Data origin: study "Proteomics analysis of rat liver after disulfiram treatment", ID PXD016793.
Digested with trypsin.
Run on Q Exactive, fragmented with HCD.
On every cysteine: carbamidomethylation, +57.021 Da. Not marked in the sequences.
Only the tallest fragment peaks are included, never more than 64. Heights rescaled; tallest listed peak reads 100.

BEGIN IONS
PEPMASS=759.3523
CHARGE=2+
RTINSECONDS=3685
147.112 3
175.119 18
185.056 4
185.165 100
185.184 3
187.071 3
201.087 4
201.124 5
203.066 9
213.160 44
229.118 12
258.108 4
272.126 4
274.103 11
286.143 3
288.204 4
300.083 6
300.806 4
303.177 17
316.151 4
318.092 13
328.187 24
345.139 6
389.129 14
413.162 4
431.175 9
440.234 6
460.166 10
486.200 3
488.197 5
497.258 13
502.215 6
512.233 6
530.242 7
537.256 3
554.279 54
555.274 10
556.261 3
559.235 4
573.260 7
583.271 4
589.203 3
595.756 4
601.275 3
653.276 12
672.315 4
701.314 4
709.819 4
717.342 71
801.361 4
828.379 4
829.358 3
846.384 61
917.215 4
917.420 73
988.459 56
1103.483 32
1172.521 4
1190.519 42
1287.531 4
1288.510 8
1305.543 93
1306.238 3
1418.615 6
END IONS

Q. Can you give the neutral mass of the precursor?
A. 1516.690 Da, from (m/z − 1.00728) × 2.

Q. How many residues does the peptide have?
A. A total of 14 residues.

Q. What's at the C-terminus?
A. Arginine, symbol R.

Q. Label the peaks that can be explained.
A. 175.119 y(1), 303.177 y(2), 440.234 y(3), 497.258 y(4), 554.279 y(5), 717.342 y(6), 846.384 y(7), 917.420 y(8), 988.459 y(9), 1103.483 y(10), 1190.519 y(11), 1305.543 y(12), 653.276 y(12)^2, 1418.615 y(13), 709.819 y(13)^2, 213.160 b(2), 328.187 b(3), 530.242 b(5), 672.315 b(7), 801.361 b(8), 537.256 y(5)-NH3, 828.379 y(7)-H2O, 829.358 y(7)-NH3, 1287.531 y(12)-H2O, 1288.510 y(12)-NH3, 512.233 b(5)-H2O, 583.271 b(6)-H2O, 185.165 a(2), 185.056 DS-H2O internal, 187.071 DA internal, 201.087 AE internal, 201.124 LD-CO internal, 203.066 DS internal, 229.118 LD internal, 258.108 DAA internal, 272.126 AAE internal, 274.103 SDA internal, 300.083 DSD-H2O internal, 316.151 LDS internal, 318.092 DSD internal, 345.139 SDAA internal, 389.129 DSDA internal, 431.175 LDSD internal

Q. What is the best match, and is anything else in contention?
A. VLDSDAAEYGGHQR
Est. probability: 99%
Not ruled out: none close

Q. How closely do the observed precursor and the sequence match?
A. We calculate m/z 759.3526, so the error is -0.4 ppm.

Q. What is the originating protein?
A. 1,4-alpha-glucan branching enzyme (Gbe1, A0A0G2JTB2), residues 674 to 687.

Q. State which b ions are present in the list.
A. b2, b3, b5, b7 and b8.

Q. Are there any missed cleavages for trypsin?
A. There are none.